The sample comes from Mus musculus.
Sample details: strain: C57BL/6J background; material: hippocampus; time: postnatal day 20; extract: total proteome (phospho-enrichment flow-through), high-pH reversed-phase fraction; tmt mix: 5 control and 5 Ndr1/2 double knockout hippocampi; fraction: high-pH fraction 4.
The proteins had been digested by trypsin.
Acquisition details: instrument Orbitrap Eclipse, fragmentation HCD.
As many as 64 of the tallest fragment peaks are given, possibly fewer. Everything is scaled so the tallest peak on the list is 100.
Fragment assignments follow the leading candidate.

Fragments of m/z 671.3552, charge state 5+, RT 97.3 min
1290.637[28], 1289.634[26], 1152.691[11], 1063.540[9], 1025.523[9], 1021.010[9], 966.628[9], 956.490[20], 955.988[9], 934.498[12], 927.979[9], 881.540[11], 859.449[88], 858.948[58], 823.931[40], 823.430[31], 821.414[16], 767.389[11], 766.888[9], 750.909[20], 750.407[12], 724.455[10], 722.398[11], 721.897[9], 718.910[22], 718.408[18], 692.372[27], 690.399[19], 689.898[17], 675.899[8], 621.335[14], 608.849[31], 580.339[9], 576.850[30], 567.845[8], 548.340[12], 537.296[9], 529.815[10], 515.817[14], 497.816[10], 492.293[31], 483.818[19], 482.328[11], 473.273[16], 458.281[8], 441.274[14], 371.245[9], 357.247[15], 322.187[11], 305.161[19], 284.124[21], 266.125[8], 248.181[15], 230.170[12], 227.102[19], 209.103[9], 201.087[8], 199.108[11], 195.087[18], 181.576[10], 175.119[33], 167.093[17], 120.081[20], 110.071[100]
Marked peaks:
- 110.071: H immonium
- 120.081: F immonium
- 167.093: internal-GH-CO
- 175.119: y1
- 195.087: internal-GH
- 199.108: internal-PE-CO
- 201.087: internal-EA
- 209.103: internal-HA
- 227.102: internal-PE
- 230.170: whole tag
- 266.125: internal-GHA
- 284.124: internal-GPE
- 305.161: y2-NH3
- 322.187: y2
- 371.245: b4++
- 473.273: b6++
- 482.328: b2-NH3
- 492.293: y4
- 529.815: b7++
- 580.339: b8++
- 608.849: b9++
- 621.335: y5
- 692.372: y6
- 721.897: b11++
- 722.398: b11++ iso1
- 724.455: b4-NH3
- 750.407: b12++
- 750.909: b12++ iso1
- 766.888: y13++
- 767.389: y13++ iso1
- 821.414: y7
- 823.430: y14++
- 823.931: y14++ iso1
- 858.948: y15++
- 859.449: y15++ iso1
- 881.540: b6-CH4SO
- 934.498: y8
- 955.988: y17++
- 956.490: y17++ iso1
- 1063.540: y9
- 1152.691: b9-CH4SO
- 1289.634: y11
- 1290.637: y11 iso1
ID: (+229.16)-RILEM(+15.99)GITGPEGHALSRPEELEAEAVFR, probability 99%
Molecular formula: C143[13C]4H239N40[15N]O46S
Precursor mass error: -1.5 ppm
Matched intensity: 76%
Bonds covered: 19 of 27
Source protein: Dihydropyrimidinase-related protein 1 (Crmp1, P97427)
Protein positions: 211-238
Measured neutral mass: 3351.740 Da
Residues whose order the peaks leave open: R1-E4, M5-G6, P10-E11, S16-R17, P18-E19, A25-V26